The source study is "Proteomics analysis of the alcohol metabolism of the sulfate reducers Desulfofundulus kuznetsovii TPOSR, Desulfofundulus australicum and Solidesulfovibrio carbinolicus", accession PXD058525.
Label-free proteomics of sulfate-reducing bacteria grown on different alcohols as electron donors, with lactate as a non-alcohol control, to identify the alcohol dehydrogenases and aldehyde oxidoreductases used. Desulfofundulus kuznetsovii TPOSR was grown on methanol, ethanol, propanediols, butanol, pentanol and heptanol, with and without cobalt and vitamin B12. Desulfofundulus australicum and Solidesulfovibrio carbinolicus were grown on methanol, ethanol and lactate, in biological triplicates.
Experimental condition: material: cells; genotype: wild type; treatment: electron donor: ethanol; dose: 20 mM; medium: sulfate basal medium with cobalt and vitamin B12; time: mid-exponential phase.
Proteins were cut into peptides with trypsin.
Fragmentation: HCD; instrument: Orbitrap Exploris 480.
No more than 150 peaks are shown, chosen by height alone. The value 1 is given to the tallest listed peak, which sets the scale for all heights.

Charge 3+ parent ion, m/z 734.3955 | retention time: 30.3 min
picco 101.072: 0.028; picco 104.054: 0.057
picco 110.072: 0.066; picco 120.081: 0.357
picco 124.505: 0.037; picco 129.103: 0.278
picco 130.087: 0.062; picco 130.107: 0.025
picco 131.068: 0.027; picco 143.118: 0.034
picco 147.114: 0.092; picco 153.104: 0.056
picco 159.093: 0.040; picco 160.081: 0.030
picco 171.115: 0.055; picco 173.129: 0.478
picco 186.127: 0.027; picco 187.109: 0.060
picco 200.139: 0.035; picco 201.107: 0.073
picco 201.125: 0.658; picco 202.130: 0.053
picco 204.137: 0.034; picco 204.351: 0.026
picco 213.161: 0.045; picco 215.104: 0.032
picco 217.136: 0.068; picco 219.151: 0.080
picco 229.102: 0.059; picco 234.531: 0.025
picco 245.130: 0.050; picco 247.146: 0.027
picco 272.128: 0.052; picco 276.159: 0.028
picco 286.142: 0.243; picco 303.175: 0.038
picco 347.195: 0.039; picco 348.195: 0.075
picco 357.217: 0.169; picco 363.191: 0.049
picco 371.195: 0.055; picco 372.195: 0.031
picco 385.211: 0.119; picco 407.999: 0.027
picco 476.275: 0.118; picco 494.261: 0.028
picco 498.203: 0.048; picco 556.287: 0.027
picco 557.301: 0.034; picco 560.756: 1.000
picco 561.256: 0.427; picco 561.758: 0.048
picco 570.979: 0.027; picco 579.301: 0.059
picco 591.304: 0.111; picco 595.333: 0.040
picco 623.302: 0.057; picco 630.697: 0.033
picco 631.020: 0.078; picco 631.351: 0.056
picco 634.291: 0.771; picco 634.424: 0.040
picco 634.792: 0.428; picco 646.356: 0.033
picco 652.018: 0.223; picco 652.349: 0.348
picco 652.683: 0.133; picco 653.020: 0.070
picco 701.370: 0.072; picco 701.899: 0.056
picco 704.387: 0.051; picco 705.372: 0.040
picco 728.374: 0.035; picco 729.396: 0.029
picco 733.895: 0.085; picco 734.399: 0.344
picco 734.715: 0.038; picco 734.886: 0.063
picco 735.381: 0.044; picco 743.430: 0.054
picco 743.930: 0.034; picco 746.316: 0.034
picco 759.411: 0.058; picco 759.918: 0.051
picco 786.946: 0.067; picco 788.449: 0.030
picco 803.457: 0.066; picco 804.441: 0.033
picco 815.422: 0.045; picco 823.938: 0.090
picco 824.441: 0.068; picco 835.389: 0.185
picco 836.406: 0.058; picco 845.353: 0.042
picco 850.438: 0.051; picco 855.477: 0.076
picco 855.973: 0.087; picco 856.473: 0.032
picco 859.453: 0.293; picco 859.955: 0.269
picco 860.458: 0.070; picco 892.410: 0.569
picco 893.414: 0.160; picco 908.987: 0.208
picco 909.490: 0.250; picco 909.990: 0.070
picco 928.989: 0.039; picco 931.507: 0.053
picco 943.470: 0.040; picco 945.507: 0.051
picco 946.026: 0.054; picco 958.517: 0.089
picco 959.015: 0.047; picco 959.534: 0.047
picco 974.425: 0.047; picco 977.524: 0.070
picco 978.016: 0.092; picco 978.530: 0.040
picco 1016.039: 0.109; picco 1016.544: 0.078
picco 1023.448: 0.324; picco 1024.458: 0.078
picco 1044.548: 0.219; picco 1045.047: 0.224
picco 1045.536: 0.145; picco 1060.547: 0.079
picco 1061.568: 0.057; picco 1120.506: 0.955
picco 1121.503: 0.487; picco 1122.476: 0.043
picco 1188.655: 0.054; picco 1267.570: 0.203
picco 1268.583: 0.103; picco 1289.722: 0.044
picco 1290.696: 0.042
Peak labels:
| m/z | ion |
|---|---|
| 147.114 | y1+ |
| 276.159 | y2+ |
| 363.191 | y3+ |
| 476.275 | y4+ |
| 591.304 | y5+ |
| 704.387 | y6+ |
| 803.457 | y7+ |
| 931.507 | y8+ |
| 1188.655 | y10+ |
| 701.899 | y12++ |
| 759.411 | y13++ |
| 823.938 | y14++ |
| 859.453 | y15++ |
| 908.987 | y16++ |
| 958.517 | y17++ |
| 1016.039 | y18++ |
| 1044.548 | y19++ |
| 171.115 | b2+ |
| 286.142 | b3+ |
| 385.211 | b4+ |
| 129.103 | y1-H2O+ |
| 130.087 | y1-NH3+ |
| 815.422 | y14-NH3++ |
| 850.438 | y15-H2O++ |
| 153.104 | b2-H2O+ |
| 143.118 | a2+ |
| 357.217 | a4+ |
| 734.399 | parent+++ |
| 272.128 | int(GDV) |
| 371.195 | int(GDVV) |
| 101.072 | immonium Q |
| 130.107 | y1-H2O+ isotope |
| 372.195 | int(GDVV) isotope |
| 759.918 | y13++ isotope |
| 824.441 | y14++ isotope |
| 859.955 | y15++ isotope |
| 860.458 | y15++ 2nd isotope |
| 909.490 | y16++ isotope |
| 909.990 | y16++ 2nd isotope |
| 959.015 | y17++ isotope |
| 1016.544 | y18++ isotope |
| 1045.047 | y19++ isotope |
Interpretation: IGDVVAEDLTKEQVIDLSEK (99%)
Formula: C95H161N23O36; Monoisotopic mass: 2200.1475 Da; Share of listed intensity explained: 28%; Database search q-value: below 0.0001; Neutral mass: 2200.165 Da; Order taken from the database: L9-T10, K11-E12
Probable co-eluting peptide: TVFPMGPDEFAEK [z=2] - b2+ 201.125, y3+ 347.195, b3+ 348.195, y4+ 494.261, y7+ 835.389, y8+ 892.410, y9+ 1023.448, y10+ 1120.506, b10+ 1121.503, y11+ 1267.570